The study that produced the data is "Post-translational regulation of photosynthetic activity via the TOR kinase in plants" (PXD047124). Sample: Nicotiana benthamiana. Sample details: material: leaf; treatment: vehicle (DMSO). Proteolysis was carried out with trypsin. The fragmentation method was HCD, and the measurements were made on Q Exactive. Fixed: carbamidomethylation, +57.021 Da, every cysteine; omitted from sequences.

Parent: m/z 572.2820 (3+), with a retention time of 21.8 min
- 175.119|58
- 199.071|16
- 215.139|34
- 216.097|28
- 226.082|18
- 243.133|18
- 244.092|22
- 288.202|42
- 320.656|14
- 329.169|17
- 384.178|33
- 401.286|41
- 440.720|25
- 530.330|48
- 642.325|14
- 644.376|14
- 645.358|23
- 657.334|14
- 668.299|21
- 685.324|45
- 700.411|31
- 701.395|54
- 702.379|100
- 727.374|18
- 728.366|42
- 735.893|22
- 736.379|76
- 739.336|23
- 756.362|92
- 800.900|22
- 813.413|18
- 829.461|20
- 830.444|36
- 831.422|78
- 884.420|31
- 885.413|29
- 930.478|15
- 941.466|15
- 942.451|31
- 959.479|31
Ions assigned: 175.12 is y1 +R; 288.20 is y2 +I; 401.29 is y3 +I; 530.33 is y4 +E; 645.36 is y5 +N(+0.98); 702.38 is y6 +G; 831.42 is y7 +E; 959.48 is y8 +Q; 736.38 is y13++; 800.90 is y14++ +E; 244.09 is b2 +NE; 685.32 is b6; 756.36 is b7 +A; 884.42 is b8 +Q; 813.41 is y7-H2O; 941.47 is y8-H2O; 942.45 is y8-NH3; 727.37 is y13-H2O++; 226.08 is b2-H2O; 668.30 is b6-NH3; 739.34 is b7-NH3; 216.10 is a2; 657.33 is a6; 728.37 is a7; 215.14 is internal-EI-CO; 243.13 is internal-EI
Top hit: NEGRDLAQEGN(+0.98)EIIR
Assignment confidence: fairly high
Modified residues: deamidation on N11; Molecular formula: C69H115N23O28; Calculated monoisotopic mass: 1713.8282 Da; Precursor mass error: -2.3 ppm; Residues the ladder does not order: G3-L6